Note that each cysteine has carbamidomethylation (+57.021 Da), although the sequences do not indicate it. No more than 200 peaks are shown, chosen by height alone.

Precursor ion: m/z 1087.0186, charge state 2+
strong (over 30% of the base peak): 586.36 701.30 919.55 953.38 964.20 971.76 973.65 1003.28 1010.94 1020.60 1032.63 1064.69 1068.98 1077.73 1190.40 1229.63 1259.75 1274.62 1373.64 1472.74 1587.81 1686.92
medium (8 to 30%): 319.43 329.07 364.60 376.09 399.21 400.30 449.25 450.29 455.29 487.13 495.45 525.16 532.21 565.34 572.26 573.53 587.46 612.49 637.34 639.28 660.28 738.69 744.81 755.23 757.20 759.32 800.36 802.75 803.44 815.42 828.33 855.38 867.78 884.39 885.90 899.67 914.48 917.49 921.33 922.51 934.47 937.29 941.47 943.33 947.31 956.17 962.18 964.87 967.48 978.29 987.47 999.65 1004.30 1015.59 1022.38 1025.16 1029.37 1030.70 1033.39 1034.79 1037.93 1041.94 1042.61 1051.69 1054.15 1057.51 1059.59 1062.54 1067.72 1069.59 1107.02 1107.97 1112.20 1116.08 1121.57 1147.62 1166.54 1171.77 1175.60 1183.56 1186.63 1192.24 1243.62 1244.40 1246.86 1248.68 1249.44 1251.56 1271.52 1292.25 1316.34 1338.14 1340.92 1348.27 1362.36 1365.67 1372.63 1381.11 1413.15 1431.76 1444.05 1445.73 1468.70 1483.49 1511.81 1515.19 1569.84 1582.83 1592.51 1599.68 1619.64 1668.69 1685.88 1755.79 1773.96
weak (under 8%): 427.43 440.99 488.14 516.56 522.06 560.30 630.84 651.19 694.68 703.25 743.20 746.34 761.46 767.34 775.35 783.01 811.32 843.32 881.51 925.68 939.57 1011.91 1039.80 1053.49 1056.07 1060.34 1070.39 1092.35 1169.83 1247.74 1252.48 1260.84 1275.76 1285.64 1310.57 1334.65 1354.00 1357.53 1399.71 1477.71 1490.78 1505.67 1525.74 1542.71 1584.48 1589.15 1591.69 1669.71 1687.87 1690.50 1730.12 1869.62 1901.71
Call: MISRTPEVTCVVVDVSHED (99%)
Modified residues: only the fixed ones
Precursor error: +1.6 ppm
Backbone bonds with an ion: 12 of 18
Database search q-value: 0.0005
Observed mass: 2172.023 Da
Annotated peaks:
ion	m/z
y3	400.30
y4	487.13
y5	586.36
y6	701.30
y7	800.36
y11	1259.75
y15	1685.88
y15²⁺	843.32
b7	815.42
b8	914.48
b9	1015.59
b10	1175.60
b11	1274.62
b12	1373.64
b13	1472.74
b14	1587.81
b15	1686.92
b16	1773.96
b18²⁺	1020.60
y8-H2O	881.51
b5-NH3	572.26
b14-H2O	1569.84
precursor-H2O²⁺	1077.73
y5 isotope	587.46
y11 isotope	1260.84
b11 isotope	1275.76
b15 isotope	1687.87

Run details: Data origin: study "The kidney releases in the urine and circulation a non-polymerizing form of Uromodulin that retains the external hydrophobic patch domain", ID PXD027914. The sample was sourced from Homo sapiens. The sample: method: Orbitrap Fusion Lumos, chymotrypsin digest, CID. The sample was digested using chymotrypsin. Spectra were acquired by CID fragmentation. MS2 resolution: low (0.5 m/z tolerance).